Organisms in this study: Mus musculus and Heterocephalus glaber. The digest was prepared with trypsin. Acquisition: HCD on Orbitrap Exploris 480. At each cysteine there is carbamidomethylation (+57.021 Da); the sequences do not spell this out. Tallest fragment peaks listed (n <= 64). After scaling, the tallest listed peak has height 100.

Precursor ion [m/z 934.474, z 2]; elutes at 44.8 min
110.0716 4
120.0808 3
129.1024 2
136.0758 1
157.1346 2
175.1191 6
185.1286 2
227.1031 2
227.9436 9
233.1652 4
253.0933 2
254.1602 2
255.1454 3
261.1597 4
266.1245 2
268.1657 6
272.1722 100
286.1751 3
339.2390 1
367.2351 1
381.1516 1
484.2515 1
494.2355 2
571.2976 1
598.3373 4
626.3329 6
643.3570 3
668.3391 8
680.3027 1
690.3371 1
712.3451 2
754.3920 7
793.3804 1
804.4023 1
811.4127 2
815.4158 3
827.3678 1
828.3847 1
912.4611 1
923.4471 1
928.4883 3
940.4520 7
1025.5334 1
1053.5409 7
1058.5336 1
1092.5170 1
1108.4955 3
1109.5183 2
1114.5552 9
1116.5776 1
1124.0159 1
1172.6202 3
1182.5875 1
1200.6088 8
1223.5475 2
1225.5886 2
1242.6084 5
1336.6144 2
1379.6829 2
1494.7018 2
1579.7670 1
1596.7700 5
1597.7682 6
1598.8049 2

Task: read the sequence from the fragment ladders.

Charge 2+ and m/z 934.474 put the neutral mass of the precursor at 1866.933 Da.

The y ions, taken from the C-terminus, build up from water plus a proton (19.018):
y1 175.1191: +156.1013 = R
y2 272.1722: +97.0531 = P
y4 484.2515: +212.0793 = possibly D + P (order not shown)
y6 668.3391: +184.0876 = possibly P + S (order not shown)
y7 815.4158: +147.0767 = F
y8 928.4883: +113.0725 = L/I
y ion 1114.5552: +186.0669 = possibly W, or A + D, or E + G (order not shown)
y ion 1242.6084: +128.0532 = Q
y ion 1379.6829: +137.0745 = H
y ion 1494.7018: +115.0189 = D
Spacing between the final y ion and MH+: 373.24 = unidentified residues

Reading from the N-terminal end, the b series starts at a proton (1.007):
b2 261.1597: +260.1524 = possibly F + L/I (order not shown)
b ion 626.3329: +365.1732 = unidentified residues
b ion 754.3920: +128.0591 = Q
b ion 811.4127: +57.0207 = G
b ion 940.4520: +129.0393 = E
b ion 1053.5409: +113.0889 = L/I
b ion 1200.6088: +147.0679 = F
b ion 1596.7700: +396.1612 = unidentified residues
Between the last b ion and the whole peptide (MH+ - H2O): 253.16 = possibly P + R (order not shown)

Across the two ladders, b 261.1597 to the complement of y 1494.7018: 113.09 = L/I

Together the steps give <260.1524>LDHQGELF<184.0876><212.0793>PR, with each open stretch written as its mass. Any L could be I.

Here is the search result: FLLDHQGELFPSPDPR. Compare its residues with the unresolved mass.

FL accounts for the 260.1524 gap (calc. 260.152).
PS accounts for the 184.0876 gap (calc. 184.085).
PD accounts for the 212.0793 gap (calc. 212.080).
Its calculated mass is 1866.926 Da, and the precursor gives 1866.933.

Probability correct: 99%
Peak annotations:
- y2, 272.1722
- y10, 1114.5552
- b10, 1200.6088
- y6, 668.3391
- b9, 1053.5409
- b6, 754.3920
- b8, 940.4520
- y1, 175.1191
- b14 M+1, 1597.7682
- b5, 626.3329
- b14, 1596.7700
- y11, 1242.6084
- Imm-H, 110.0716
- a2, 233.1652
- a5, 598.3373
- b2, 261.1597
- y7, 815.4158
- a10, 1172.6202
- y2-NH3, 255.1454
- y8, 928.4883
- Imm-F, 120.0808
- b7, 811.4127
- y12, 1379.6829
- int LDHQ, 494.2355
- int HQ, 266.1245
- y13, 1494.7018
- int DH, 253.0933
- y11-NH3, 1225.5886
- y2-H2O, 254.1602
- a8, 912.4611
- int DHQ, 381.1516
- y14++, 804.4023
- y4, 484.2515
- y12++, 690.3371
- b14-NH3, 1579.7670
- b10-H2O, 1182.5875